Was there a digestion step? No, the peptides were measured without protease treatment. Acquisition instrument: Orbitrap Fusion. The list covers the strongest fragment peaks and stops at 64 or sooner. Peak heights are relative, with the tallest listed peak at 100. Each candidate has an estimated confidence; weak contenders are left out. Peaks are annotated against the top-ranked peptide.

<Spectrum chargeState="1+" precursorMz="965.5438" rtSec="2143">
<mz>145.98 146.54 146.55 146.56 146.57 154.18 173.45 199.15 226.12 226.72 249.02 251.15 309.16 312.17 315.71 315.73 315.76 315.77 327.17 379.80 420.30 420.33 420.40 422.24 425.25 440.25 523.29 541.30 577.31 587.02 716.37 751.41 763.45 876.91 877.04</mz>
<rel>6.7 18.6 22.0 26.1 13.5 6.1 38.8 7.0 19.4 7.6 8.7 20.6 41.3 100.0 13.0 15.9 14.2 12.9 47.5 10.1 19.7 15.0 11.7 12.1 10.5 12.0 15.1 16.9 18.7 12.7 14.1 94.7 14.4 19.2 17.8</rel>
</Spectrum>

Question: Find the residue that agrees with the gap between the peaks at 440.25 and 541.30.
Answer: The gap equals 101.05 and corresponds to threonine (T), which has a residue mass of 101.05.

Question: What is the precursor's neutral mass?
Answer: 964.537 Da, the result of (m/z minus 1.00728) times 1.

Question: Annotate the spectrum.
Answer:
312.17 y3 +HGV
425.25 y4 +I
751.41 y7 +PQT
440.25 b4
541.30 b5 +T
422.24 b4-H2O
523.29 b5-H2O
309.16 internal TPQ-H2O
327.17 internal TPQ
577.31 internal PQTIH

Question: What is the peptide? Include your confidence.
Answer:
1. ITPQTIHGV (98%)

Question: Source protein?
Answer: Transcription factor Sp3 (SP3, Q02447), residues 416 to 424.

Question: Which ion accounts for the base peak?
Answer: Peak at m/z 312.17, assigned y3: the last 3 residues (HGV), charge 1+.